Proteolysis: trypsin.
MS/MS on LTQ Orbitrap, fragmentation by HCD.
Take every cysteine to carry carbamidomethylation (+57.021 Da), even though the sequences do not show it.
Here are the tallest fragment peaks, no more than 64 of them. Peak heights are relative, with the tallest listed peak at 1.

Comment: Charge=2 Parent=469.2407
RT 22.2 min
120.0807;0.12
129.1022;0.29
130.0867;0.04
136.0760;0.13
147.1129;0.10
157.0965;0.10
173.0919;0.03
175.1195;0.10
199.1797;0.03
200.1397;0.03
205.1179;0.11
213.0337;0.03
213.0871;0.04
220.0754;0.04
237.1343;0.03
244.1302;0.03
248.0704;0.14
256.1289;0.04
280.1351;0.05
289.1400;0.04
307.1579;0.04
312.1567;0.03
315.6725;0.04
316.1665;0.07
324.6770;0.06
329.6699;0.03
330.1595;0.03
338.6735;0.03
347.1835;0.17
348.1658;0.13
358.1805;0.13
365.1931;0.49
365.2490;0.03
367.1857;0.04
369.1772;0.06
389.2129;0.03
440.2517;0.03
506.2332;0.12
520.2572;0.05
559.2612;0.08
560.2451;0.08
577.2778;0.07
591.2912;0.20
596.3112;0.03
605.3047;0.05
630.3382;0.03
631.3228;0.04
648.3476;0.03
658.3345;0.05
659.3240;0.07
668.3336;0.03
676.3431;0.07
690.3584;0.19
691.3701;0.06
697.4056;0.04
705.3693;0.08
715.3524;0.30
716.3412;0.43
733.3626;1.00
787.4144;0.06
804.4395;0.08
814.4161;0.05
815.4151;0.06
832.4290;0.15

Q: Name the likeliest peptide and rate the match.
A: QVHPDVGVS [98%]

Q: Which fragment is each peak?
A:
m/z 205.1179: y2
m/z 365.1931: b3
m/z 577.2778: b5
m/z 289.1400: b5 2+
m/z 676.3431: b6
m/z 338.6735: b6 2+
m/z 733.3626: b7
m/z 367.1857: b7 2+
m/z 832.4290: b8
m/z 244.1302: y3-H2O
m/z 347.1835: b3-H2O
m/z 348.1658: b3-NH3
m/z 559.2612: b5-H2O
m/z 560.2451: b5-NH3
m/z 280.1351: b5-H2O 2+
m/z 658.3345: b6-H2O
m/z 659.3240: b6-NH3
m/z 329.6699: b6-H2O 2+
m/z 330.1595: b6-NH3 2+
m/z 715.3524: b7-H2O
m/z 716.3412: b7-NH3
m/z 358.1805: b7-H2O 2+
m/z 814.4161: b8-H2O
m/z 815.4151: b8-NH3
m/z 200.1397: a2
m/z 648.3476: a6
m/z 705.3693: a7
m/z 804.4395: a8
m/z 129.1022: internal VG-CO
m/z 157.0965: internal VG
m/z 213.0871: internal PD
m/z 237.1343: internal VH
m/z 312.1567: internal PDV
m/z 369.1772: internal PDVG

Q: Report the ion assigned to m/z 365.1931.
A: Identity of m/z 365.1931: b3 - the first 3 residues (QVH), charge 1+.

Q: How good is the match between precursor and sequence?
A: Error +0.4 ppm vs. calculated m/z 469.2405.

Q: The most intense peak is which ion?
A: At m/z 733.3626 the ion is b7, which denotes the first 7 residues (QVHPDVG), charge 1+.

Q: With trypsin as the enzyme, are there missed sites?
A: None were missed.